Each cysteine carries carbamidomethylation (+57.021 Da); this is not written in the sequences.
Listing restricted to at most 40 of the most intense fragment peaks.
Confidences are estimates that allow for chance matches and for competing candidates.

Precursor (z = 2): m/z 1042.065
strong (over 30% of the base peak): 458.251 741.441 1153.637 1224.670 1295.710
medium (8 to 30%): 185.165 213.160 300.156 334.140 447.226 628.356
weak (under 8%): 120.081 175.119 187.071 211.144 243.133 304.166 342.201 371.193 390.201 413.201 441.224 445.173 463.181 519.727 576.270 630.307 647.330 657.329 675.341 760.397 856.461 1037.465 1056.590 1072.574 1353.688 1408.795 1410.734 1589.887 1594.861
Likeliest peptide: VLEFGELAAPSLDIGIPWR
Chance of being right: 99%
Alternative assignments: nothing close
PTMs: none
Molecular formula: C98H151N23O27
Calculated mass: 2082.1150 Da
Bond coverage: 13 of 18
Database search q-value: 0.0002
Source protein: Putative cytochrome P450 140 (cyp140, P9WPL9)
Species: Mycobacterium tuberculosis
Stretches of unproven order: V1-L2, G5-E6, S11-L12, G15-I16, P17-W18
Ion assignments: y1 +R (175.119), y3 +PW (458.251), y5 +GI (628.356), y6 +I (741.441), y7 +D (856.461), y9 +SL (1056.590), y10 +P (1153.637), y11 +A (1224.670), y12 +A (1295.710), y13 +L (1408.795), y15 +GE (1594.861), b2 +VL (213.160), b3 +E (342.201), b6 +FGE (675.341), y3-NH3 (441.224), b6-H2O (657.329), a2 (185.165), internal GE (187.071), internal IP (211.144), internal LE (243.133), internal GEL (300.156), internal EFG (334.140), internal GELA (371.193), internal LEF (390.201), internal PSLD (413.201), internal LEFG (447.226), internal EFGE (463.181), Imm-F (120.081)

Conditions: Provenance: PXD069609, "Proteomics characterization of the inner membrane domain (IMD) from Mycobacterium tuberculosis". Sample origin: Mycobacterium tuberculosis TBR27. The sample: material: inner membrane domain fraction; medium: Middlebrook 7H9 with OADC. Enzyme used for proteolysis: trypsin. What were the spectra measured on? Q Exactive.